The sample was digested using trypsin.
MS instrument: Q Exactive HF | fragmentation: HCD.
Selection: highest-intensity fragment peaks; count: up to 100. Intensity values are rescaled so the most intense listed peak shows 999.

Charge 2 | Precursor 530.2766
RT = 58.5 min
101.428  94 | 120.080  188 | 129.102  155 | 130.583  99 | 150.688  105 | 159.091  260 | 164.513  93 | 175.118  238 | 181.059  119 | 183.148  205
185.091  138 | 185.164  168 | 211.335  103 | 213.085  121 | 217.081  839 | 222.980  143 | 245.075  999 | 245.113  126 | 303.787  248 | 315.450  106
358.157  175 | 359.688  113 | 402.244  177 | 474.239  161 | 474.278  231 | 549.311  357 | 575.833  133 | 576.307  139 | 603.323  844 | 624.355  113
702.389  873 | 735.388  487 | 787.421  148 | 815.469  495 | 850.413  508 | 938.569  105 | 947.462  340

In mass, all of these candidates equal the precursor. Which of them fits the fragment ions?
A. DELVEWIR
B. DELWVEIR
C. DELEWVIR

A, that is, DELVEWIR.

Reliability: very strong
Labelled peaks:
b2 245.075
y5 702.389
y4 603.323
a2 217.081
y6 815.469
immonium W 159.091
y1 175.118
y3 474.278
b3 358.157